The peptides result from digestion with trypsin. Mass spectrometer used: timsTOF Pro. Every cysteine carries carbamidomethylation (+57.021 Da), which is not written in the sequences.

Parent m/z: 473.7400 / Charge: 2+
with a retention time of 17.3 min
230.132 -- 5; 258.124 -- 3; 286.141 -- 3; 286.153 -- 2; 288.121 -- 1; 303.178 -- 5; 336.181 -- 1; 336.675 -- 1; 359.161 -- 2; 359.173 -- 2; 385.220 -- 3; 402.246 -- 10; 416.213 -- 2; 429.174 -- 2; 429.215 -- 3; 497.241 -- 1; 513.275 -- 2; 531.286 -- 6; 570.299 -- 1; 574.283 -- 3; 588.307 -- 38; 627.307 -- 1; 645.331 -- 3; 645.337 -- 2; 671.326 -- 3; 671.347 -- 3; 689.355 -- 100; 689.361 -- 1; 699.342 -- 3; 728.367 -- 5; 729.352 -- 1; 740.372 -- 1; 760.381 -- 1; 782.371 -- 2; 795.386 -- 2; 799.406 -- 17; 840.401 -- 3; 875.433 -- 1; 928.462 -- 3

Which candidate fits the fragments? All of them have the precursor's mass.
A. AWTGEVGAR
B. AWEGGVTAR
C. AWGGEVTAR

A - AWTGEVGAR.

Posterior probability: 0.99
Ion assignments: 303.178 -> y3, 402.246 -> y4, 531.286 -> y5, 588.307 -> y6, 689.355 -> y7, 875.433 -> y8, 258.124 -> b2, 359.173 -> b3, 286.153 -> y3-17, 385.220 -> y4-17, 513.275 -> y5-18, 570.299 -> y6-18, 286.141 -> y6-17(2+), 671.347 -> y7-18, 336.181 -> y7-18(2+), 336.675 -> y7-17(2+), 429.215 -> y8-18(2+), 230.132 -> a2, 288.121 -> TGE internal